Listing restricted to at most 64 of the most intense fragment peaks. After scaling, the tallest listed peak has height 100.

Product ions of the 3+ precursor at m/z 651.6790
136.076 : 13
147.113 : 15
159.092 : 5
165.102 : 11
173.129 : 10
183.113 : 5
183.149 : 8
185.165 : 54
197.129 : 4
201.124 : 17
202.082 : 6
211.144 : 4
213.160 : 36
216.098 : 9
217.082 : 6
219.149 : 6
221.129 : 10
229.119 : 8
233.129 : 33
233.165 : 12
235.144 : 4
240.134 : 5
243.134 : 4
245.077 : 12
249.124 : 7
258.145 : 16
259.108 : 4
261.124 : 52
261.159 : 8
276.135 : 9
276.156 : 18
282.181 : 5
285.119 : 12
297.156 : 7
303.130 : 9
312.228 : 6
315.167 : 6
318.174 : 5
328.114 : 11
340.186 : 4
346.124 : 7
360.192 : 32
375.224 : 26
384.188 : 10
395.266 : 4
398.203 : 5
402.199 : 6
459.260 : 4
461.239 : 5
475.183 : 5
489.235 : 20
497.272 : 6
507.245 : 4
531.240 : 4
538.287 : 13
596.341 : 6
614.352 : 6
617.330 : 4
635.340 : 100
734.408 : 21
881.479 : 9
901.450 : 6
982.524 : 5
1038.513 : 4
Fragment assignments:
147.113 y1 +K
276.156 y2 +E
375.224 y3 +V
538.287 y4 +Y
635.340 y5 +P
318.174 y5(2+)
734.408 y6 +V
881.479 y7 +F
982.524 y8 +T
213.160 b2 +VI
312.228 b3 +V
614.352 b6 +TNS
258.145 y2-18
617.330 y5-18
395.266 b4-18
596.341 b6-18
185.165 a2
173.129 int VT-28
183.113 int VT-18
197.129 int VP
201.124 int VT
202.082 int NS
216.098 int TN
217.082 int DE-28
221.129 int TF-28
229.119 int ID
233.129 int PY-28
245.077 int DE
249.124 int TF
261.124 int PY
285.119 int TNS-18
297.156 int VTN-18
303.130 int TNS
315.167 int VTN
328.114 int DET-18
346.124 int DET
360.192 int VPY
402.199 int VTNS
459.260 int VPYV
489.235 int PYVE
136.076 imm Y
What it could be:
* VIVTNSIDETFVPYVEK (prob. 99%)
Modifications: none
Molecular formula: C90H141N19O29
Explained intensity: 82%
Bonds covered: 11 of 16
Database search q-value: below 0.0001
Protein: Pyruvate kinase (pyk, Q99TG5)
Organism: Staphylococcus aureus
Observed mass: 1952.015 Da
Residues whose order the peaks leave open: V1-I2, T4-S6, I7-E9

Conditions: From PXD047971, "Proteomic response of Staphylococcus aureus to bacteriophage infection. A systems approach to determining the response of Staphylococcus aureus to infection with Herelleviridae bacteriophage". Organism of origin: Staphylococcus aureus. Sample details: strain: SA191REV (sequence type 239); material: cells; medium: LB. The protease here was trypsin. The instrument in this experiment was Q Exactive HF.